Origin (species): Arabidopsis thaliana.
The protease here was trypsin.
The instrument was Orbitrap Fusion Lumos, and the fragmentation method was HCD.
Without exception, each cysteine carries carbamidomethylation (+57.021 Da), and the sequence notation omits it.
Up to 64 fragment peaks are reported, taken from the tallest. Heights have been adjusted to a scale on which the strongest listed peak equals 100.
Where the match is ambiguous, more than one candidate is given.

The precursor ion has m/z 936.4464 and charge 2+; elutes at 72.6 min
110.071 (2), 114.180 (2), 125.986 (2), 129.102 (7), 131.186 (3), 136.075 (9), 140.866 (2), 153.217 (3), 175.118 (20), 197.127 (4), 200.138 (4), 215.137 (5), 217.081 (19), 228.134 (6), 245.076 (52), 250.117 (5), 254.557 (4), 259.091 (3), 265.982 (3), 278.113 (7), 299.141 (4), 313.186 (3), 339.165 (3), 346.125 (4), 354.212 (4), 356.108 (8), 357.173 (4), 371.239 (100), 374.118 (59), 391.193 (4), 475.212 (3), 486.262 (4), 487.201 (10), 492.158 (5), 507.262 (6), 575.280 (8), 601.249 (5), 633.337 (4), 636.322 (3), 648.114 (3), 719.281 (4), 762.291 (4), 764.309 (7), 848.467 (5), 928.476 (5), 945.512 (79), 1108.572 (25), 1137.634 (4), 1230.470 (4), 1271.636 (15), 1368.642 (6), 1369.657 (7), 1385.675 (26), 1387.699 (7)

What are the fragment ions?
immonium Y = 136.075, y1 = 175.118, internal PV = 197.127, internal IN-CO = 200.138, a2 = 217.081, internal IN = 228.134, b2 = 245.076, internal NY-CO = 250.117, internal EE = 259.091, internal NY = 278.113, internal PSK = 313.186, internal EIN-H2O = 339.165, a3 = 346.125, y3-NH3 = 354.212, b3-H2O = 356.108, internal EIN = 357.173, y3 = 371.239, b3 = 374.118, y4 = 486.262, b4 = 487.201, internal PSKFD = 575.280, b5 = 601.249, y5 = 633.337, y10^2 = 636.322, b6 = 764.309, y7 = 848.467, y8-NH3 = 928.476, y8 = 945.512, y9 = 1108.572, y10 = 1271.636, y11-NH3 = 1368.642, y11-NH3 iso1 = 1369.657, y11 = 1385.675

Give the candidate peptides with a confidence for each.
DEEINYYPSKFDPVR
Confidence: very strong, 99%

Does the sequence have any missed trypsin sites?
Number missed: 1, directly after K10.

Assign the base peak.
m/z 371.239: y3, the last 3 residues (PVR), charge 1+.

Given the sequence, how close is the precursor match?
The computed m/z is 936.4441; the error is therefore +2.4 ppm.

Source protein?
Catalase-3 (CAT3, Q42547), residues 387 to 401; it is shared, with other genes numbering 3.